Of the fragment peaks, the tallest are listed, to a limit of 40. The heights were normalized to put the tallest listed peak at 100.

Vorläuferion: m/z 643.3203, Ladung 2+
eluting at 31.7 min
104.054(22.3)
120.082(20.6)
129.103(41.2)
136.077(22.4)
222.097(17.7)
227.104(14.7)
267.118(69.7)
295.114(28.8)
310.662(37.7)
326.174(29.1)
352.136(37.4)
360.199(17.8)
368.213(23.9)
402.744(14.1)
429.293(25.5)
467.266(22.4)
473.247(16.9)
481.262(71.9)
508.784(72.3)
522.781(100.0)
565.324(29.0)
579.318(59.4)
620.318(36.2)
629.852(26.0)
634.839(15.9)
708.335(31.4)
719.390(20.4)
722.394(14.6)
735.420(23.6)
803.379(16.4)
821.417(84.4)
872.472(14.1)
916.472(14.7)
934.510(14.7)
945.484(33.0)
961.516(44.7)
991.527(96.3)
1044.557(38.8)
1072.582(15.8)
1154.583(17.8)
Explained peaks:
| m/z | ion |
|---|---|
| 708.335 | y5 |
| 821.417 | y6 +L |
| 934.510 | y7 +I |
| 991.527 | y8 +G |
| 1154.583 | y9 +Y |
| 295.114 | b2 +MY |
| 352.136 | b3 +G |
| 916.472 | y7-H2O |
| 267.118 | a2 |
| 104.054 | M immonium |
| 120.082 | F immonium |
| 136.077 | Y immonium |
Leading candidate: MYGILEEQFR - confident, 99%
PTMs: none
Chemical formula: C58H88N14O17S
Share of listed intensity explained: 34%
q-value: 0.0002
From protein: Small ribosomal subunit protein uS4 (rpsD, A0A4P6HSP9)
Position in protein: 66-75
Residues whose order the peaks leave open: E6-R10

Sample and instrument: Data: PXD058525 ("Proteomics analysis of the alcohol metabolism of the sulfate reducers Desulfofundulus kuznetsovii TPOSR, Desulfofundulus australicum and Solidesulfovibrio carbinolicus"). Conditions of this sample: material: cells; genotype: wild type; treatment: electron donor: ethanol; dose: 20 mM; medium: sulfate basal medium with cobalt and vitamin B12; time: mid-exponential phase. The peptides result from digestion with trypsin. Which instrument and fragmentation? Orbitrap Exploris 480 and HCD.